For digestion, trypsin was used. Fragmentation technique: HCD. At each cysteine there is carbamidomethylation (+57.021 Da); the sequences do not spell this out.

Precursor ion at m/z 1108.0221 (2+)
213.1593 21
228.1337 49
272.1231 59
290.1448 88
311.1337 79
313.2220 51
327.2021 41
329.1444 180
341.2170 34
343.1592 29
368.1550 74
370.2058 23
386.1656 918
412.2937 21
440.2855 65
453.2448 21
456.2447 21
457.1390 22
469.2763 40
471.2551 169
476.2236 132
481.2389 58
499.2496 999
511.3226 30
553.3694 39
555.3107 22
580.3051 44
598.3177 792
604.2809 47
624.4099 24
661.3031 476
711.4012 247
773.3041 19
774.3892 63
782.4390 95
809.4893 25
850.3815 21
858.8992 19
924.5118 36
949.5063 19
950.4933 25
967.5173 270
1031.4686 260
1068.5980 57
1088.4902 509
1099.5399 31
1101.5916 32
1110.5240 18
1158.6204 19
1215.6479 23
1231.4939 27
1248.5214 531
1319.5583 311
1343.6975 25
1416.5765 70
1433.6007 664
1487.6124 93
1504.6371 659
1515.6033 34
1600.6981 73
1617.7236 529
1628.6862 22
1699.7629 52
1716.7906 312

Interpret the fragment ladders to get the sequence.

Precursor m/z = 1108.0221, charge = 2+, neutral mass = 2214.030 Da.

y series, read from the C-terminus, beginning at water plus a proton (19.018):
y2 290.1448: +271.1270 = maybe D + R; order not shown
y3 476.2236: +186.0788 = W
y4 604.2809: +128.0573 = Q
y5 661.3031: +57.0222 = G
y6 774.3892: +113.0861 = L/I
y8 1031.4686: +257.0794 = maybe C(+57.02) + P; order not shown
y9 1088.4902: +57.0216 = G
y10 1248.5214: +160.0312 = C(+57.02)
y11 1319.5583: +71.0369 = A
y12 1433.6007: +114.0424 = N
y13 1504.6371: +71.0364 = A
y14 1617.7236: +113.0865 = L/I
y15 1716.7906: +99.0670 = V
MH+ exceeds the last y ion by 498.25, corresponding to an unassigned stretch

Starting from a proton (1.007), the b series reads from the N-terminus:
b2 272.1231: +271.1158 = maybe D + R; order not shown
b3 329.1444: +57.0213 = G
b4 386.1656: +57.0212 = G
b5 499.2496: +113.0840 = L/I
b6 598.3177: +99.0681 = V
b7 711.4012: +113.0835 = L/I
b8 782.4390: +71.0378 = A
b10 967.5173: +185.0783 = maybe A + N, or G + Q; order not shown

Reading, N- to C-terminus: [gap 271.1158]GGLVLANACG[gap 257.0794]LGQW[gap 271.1270] (unresolved stretches are given as masses). Each L may be isoleucine.

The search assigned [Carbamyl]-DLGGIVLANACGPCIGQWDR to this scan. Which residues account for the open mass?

[Carbamyl]-DL weighs 271.117, for the gap of 271.1158.
PC[Carbamidomethyl] weighs 257.083, for the gap of 257.0794.
DR weighs 271.128, for the gap of 271.1270.
Its calculated mass is 2214.031 Da, and the precursor gives 2214.030.

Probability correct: 0.99
Peak labels: [(499.25, "b5"), (386.17, "b4"), (598.32, "b6"), (1433.60, "y12"), (1504.64, "y13"), (1248.52, "y10"), (1617.72, "y14"), (1088.49, "y9"), (661.30, "y5"), (1716.79, "y15"), (1319.56, "y11"), (967.52, "b10"), (1031.47, "y8"), (711.40, "b7"), (329.14, "b3"), (471.26, "a5"), (476.22, "y3"), (782.44, "b8"), (1487.61, "y13-NH3"), (290.14, "y2"), (311.13, "b3-H2O"), (368.16, "b4-H2O"), (1600.70, "y14-NH3"), (1416.58, "y12-NH3"), (774.39, "y6"), (272.12, "b2"), (481.24, "b5-H2O"), (1699.76, "y15-NH3"), (228.13, "LGG internal"), (604.28, "y4"), (580.31, "b6-H2O"), (327.20, "GGIV internal"), (341.22, "LGGI internal"), (1231.49, "y10-NH3"), (950.49, "b10-NH3"), (370.21, "LANA internal"), (213.16, "IV internal"), (850.38, "y15-NH3^2+"), (949.51, "b10-H2O"), (858.90, "y15^2+"), (1110.52, "b11-NH3")]